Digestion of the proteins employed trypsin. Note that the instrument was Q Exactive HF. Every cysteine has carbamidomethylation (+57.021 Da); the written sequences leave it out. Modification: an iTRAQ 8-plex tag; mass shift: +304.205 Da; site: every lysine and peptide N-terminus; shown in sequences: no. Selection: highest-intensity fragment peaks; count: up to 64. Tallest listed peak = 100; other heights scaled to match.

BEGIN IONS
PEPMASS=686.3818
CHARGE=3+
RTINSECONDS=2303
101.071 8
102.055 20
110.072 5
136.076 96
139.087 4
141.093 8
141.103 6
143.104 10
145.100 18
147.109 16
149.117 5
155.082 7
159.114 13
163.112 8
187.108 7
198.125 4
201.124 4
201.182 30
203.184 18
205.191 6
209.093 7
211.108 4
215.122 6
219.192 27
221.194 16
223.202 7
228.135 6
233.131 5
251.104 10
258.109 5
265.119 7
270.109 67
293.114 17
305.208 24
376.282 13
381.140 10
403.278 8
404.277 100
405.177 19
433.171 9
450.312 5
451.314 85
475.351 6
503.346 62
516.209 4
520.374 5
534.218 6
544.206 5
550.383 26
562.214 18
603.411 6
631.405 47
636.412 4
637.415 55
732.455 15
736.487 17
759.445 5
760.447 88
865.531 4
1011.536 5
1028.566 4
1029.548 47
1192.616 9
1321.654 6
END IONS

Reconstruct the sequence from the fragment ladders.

Charge 3+ and m/z 686.3818 put the neutral mass of the precursor at 2056.124 Da.

y series, C-terminal residue first, counted from water plus a proton (19.018):
y1 451.314: +432.296 = K(+304.21)
y2 550.383: +99.069 = V
y3 637.415: +87.032 = S
y4 736.487: +99.072 = V
y5 865.531: +129.044 = E
Spacing between the final y ion and MH+: 1191.60 = residues left unassigned

b series, read from the N-terminus, starting from a proton (1.007):
b1 404.277: +403.270 = V with the terminal +304.21
b2 503.346: +99.069 = V
b3 631.405: +128.059 = Q
b4 760.447: +129.042 = E
b? 1029.548: +269.101 = residues left unassigned
b? 1192.616: +163.068 = Y
b? 1321.654: +129.038 = E

Sequence with mass gaps: VVQE<269.101>YEVSVK.

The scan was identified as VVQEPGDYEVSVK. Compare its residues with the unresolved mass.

PGD accounts for the 269.101 gap (calc. 269.101).
The whole peptide comes to 2056.130 Da, against 2056.124 measured.

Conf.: 99%
Identified fragments:
mz,ion
404.277,b1
136.076,immonium Y
760.447,b4
451.314,y1
270.109,int PGD
503.346,b2
637.415,y3
631.405,b3
1029.548,b7
550.383,y2
305.208,whole tag
102.055,immonium E
562.214,int PGDYE
736.487,y4
293.114,int YE
732.455,a4
376.282,a1
433.171,int PGDY
1192.616,b8
101.071,immonium Q
265.119,int YE-CO
155.082,int PG
187.108,int VS
603.411,a3
228.135,int VQ
1321.654,b9
475.351,a2
258.109,int QE
1011.536,b7-H2O
865.531,y5